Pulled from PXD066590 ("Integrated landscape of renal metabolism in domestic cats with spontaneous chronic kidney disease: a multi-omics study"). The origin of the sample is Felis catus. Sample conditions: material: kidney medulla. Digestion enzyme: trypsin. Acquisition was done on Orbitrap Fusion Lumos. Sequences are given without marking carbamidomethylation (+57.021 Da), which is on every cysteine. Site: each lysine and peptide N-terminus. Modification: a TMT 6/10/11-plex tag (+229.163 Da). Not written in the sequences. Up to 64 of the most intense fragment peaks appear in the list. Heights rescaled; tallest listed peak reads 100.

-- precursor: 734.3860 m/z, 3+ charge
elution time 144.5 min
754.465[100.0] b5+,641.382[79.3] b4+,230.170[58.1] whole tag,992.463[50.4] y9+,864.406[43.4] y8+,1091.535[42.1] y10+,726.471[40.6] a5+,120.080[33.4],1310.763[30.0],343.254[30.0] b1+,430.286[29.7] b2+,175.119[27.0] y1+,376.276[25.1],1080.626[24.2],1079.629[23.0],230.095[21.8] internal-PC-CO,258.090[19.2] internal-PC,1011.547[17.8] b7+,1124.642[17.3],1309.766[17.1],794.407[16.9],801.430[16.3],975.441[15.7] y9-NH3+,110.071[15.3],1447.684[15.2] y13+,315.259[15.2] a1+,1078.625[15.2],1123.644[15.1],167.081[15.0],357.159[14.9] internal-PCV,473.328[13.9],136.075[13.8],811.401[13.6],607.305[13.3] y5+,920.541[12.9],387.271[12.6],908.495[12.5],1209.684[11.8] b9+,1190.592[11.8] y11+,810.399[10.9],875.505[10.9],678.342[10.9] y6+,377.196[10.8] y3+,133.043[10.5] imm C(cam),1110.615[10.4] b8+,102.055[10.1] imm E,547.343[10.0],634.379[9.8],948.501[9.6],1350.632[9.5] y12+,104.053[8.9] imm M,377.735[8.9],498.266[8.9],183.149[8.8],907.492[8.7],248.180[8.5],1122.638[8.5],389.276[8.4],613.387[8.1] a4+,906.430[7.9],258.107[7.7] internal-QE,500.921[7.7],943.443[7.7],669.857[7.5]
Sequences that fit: {"ISPNLPCVVQEGAMVMAR": "near certain, 99%"}
PTMs: only the fixed ones | Calculated monoisotopic mass: 2200.1369 Da | Error: -0.3 ppm | Protein match: Pyrroline-5-carboxylate reductase (PYCR3, A0ABI7VU80) | Protein positions: 126-143 | Protein's organism: Felis catus | Order not shown by the fragments: P3-N4, E11-G12, M14-V15, M16-A17